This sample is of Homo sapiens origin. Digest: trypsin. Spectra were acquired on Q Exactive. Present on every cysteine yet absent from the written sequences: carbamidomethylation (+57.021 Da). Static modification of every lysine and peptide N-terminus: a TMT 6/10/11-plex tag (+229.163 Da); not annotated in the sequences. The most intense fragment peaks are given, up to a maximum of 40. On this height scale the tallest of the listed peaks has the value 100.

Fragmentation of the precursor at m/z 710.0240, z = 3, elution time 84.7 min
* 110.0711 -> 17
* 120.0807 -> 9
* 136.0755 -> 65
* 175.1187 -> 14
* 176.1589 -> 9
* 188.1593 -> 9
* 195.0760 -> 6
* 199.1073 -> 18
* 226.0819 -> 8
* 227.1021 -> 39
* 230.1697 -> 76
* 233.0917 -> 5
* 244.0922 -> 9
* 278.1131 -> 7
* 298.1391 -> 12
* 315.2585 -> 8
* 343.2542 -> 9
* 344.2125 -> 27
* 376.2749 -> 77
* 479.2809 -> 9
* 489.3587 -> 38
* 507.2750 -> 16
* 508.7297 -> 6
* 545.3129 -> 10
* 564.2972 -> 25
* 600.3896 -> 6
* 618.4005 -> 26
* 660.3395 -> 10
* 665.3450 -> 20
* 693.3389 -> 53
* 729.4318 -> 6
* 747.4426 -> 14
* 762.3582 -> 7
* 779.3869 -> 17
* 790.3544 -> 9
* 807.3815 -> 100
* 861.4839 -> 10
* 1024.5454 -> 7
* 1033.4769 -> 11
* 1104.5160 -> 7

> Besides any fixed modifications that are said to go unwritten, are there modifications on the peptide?
The answer is no.

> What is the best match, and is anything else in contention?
{"NYGENPEAYNEELK": "99%"}

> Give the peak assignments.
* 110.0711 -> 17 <none>
* 120.0807 -> 9 <none>
* 136.0755 -> 65 <immonium Y>
* 175.1187 -> 14 <none>
* 176.1589 -> 9 <none>
* 188.1593 -> 9 <none>
* 195.0760 -> 6 <none>
* 199.1073 -> 18 <internal PE-CO>
* 226.0819 -> 8 <internal EN-H2O>
* 227.1021 -> 39 <internal PE>
* 230.1697 -> 76 <whole tag>
* 233.0917 -> 5 <none>
* 244.0922 -> 9 <internal EN>
* 278.1131 -> 7 <internal YN>
* 298.1391 -> 12 <internal PEA>
* 315.2585 -> 8 <none>
* 343.2542 -> 9 <none>
* 344.2125 -> 27 <b1>
* 376.2749 -> 77 <y1>
* 479.2809 -> 9 <a2>
* 489.3587 -> 38 <y2>
* 507.2750 -> 16 <b2>
* 508.7297 -> 6 <none>
* 545.3129 -> 10 <none>
* 564.2972 -> 25 <b3>
* 600.3896 -> 6 <y3-H2O>
* 618.4005 -> 26 <y3>
* 660.3395 -> 10 <none>
* 665.3450 -> 20 <a4>
* 693.3389 -> 53 <b4>
* 729.4318 -> 6 <y4-H2O>
* 747.4426 -> 14 <y4>
* 762.3582 -> 7 <none>
* 779.3869 -> 17 <a5>
* 790.3544 -> 9 <b5-NH3>
* 807.3815 -> 100 <b5>
* 861.4839 -> 10 <y5>
* 1024.5454 -> 7 <y6>
* 1033.4769 -> 11 <b7>
* 1104.5160 -> 7 <b8>

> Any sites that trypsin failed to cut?
The peptide contains none.